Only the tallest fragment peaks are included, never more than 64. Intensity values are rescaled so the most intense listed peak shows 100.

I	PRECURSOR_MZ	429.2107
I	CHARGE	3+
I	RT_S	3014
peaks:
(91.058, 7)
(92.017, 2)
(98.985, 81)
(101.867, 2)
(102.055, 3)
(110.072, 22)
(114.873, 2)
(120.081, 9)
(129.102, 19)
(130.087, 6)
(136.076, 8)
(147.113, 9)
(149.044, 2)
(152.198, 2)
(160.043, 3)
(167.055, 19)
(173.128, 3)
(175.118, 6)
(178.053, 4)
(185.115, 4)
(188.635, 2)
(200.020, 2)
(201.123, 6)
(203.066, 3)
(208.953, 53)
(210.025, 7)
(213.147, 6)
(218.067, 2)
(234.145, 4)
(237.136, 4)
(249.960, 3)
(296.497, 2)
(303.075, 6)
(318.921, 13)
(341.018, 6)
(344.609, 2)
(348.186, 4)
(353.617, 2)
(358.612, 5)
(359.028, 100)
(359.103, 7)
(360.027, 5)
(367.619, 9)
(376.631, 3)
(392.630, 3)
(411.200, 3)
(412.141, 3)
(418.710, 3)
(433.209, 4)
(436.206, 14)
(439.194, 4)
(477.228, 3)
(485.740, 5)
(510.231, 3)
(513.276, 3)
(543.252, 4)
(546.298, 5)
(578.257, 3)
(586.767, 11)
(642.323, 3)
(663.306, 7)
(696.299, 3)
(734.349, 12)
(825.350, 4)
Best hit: ISDVHAWENSK (confidence 0.99)
PTMs: none; Precursor mass error: +0.3 ppm; Matched intensity: 24%; Bond coverage: 10 of 10; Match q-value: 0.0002; Protein's organism: Arabidopsis thaliana; Measured neutral mass: 1284.610 Da; Order not fixed by the main ion series: none
Fragment ions: 102.055 immonium E, 110.072 immonium H, 129.102 y1-18, 130.087 y1-17, 147.113 y1, 173.128 a2, 201.123 b2, 234.145 y2, 348.186 y3, 436.206 y7^2+, 477.228 y4, 485.740 y8^2+, 543.252 y9^2+, 578.257 y10-17^2+, 586.767 y10^2+, 663.306 y5, 734.349 y6

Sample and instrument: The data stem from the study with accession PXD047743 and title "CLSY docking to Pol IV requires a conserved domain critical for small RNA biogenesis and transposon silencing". The analysed material came from Arabidopsis thaliana. Sample conditions: material: flowers, immunoprecipitated. The peptides result from digestion with trypsin. Instrument for these spectra: Q Exactive.